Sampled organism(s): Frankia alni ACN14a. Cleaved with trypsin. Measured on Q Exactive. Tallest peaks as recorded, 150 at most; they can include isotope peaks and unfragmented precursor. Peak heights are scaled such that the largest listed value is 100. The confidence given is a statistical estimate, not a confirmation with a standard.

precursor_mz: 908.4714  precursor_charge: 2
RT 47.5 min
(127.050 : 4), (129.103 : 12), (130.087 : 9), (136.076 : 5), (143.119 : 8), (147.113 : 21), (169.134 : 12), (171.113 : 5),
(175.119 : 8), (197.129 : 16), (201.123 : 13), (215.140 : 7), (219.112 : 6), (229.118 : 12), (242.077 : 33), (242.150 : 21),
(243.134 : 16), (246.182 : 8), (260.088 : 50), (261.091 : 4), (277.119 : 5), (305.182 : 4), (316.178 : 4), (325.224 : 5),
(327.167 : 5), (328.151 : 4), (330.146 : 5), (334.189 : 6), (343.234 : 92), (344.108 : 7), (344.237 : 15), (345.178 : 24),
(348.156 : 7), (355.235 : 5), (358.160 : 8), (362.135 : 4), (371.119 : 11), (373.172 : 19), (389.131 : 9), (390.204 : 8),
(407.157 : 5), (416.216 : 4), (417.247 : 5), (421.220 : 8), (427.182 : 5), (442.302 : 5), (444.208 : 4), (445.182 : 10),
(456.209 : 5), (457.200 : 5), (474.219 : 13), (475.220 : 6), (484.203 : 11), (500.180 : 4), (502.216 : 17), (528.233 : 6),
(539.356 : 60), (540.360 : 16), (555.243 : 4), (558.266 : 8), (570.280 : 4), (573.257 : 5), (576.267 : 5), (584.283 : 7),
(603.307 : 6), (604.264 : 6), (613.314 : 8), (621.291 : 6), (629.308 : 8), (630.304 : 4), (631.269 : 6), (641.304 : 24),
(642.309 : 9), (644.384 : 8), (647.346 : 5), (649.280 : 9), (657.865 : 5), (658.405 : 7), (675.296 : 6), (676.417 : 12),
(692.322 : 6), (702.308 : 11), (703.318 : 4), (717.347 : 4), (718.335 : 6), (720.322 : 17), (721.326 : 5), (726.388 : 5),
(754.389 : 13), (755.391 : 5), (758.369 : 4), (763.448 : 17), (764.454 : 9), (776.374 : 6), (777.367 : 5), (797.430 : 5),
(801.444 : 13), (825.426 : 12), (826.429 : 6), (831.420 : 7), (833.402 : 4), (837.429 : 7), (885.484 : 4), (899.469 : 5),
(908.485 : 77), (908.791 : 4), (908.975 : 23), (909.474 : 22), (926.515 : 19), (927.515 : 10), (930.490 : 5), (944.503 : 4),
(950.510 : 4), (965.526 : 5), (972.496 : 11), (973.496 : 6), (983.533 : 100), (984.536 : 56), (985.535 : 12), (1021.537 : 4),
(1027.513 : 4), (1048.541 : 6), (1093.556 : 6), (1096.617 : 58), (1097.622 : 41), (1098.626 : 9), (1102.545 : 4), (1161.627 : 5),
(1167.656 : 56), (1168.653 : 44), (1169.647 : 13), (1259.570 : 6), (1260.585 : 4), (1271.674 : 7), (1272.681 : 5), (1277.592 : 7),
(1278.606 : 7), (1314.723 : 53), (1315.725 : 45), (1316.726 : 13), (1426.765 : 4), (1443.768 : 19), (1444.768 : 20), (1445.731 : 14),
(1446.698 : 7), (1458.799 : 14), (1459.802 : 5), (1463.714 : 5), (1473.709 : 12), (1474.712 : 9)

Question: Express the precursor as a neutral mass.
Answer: (m/z − 1.00728) × 2 = 1814.928 Da.

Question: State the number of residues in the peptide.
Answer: It has 17 residues.

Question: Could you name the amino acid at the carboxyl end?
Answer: Lysine, i.e. K.

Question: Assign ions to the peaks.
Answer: 147.11 = y1; 246.18 = y2; 343.23 = y3; 442.30 = y4; 539.36 = y5; 676.42 = y6; 763.45 = y7; 926.52 = y8; 983.53 = y9; 1096.62 = y10; 1167.66 = y11; 1314.72 = y12; 657.87 = y12(2+); 1443.77 = y13; 260.09 = b3; 373.17 = b4; 502.22 = b5; 649.28 = b6; 720.32 = b7; 833.40 = b8; 1277.59 = b12; 1473.71 = b14; 129.10 = y1-H2O; 130.09 = y1-NH3; 325.22 = y3-H2O; 965.53 = y9-H2O; 127.05 = b2-H2O; 242.08 = b3-H2O; 484.20 = b5-H2O; 631.27 = b6-H2O; 702.31 = b7-H2O; 1259.57 = b12-H2O; 345.18 = a4; 474.22 = a5; 621.29 = a6; 692.32 = a7; 899.47 = parent-H2O(2+); 143.12 = int LG-CO; 169.13 = int PV-CO; 171.11 = int LG; 197.13 = int PV; 201.12 = int DL-CO; 215.14 = int LE-CO; 219.11 = int FA; 229.12 = int DL; 242.15 = int ALG; 243.13 = int LE; 277.12 = int EF; 330.15 = int EFA-H2O; 334.19 = int HPV; 348.16 = int EFA; 358.16 = int DLE; 390.20 = int LEF; 421.22 = int SHPV; 445.18 = int GYSH; 136.08 = Imm-Y; 261.09 = b3 13C; 344.24 = y3 13C; 475.22 = a5 13C; 540.36 = y5 13C; 703.32 = b7-H2O 13C; 721.33 = b7 13C; 764.45 = y7 13C; 927.52 = y8 13C; 984.54 = y9 13C; 985.54 = y9 13C2; 1097.62 = y10 13C; 1098.63 = y10 13C2; 1168.65 = y11 13C; 1169.65 = y11 13C2; 1278.61 = b12 13C; 1315.73 = y12 13C; 1316.73 = y12 13C2; 1444.77 = y13 13C; 1474.71 = b14 13C

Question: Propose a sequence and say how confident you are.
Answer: GSDLEFALGYSHPVPVK (prob. 99%)

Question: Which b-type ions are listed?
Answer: b3, b4, b5, b6, b7, b8, b12 and b14.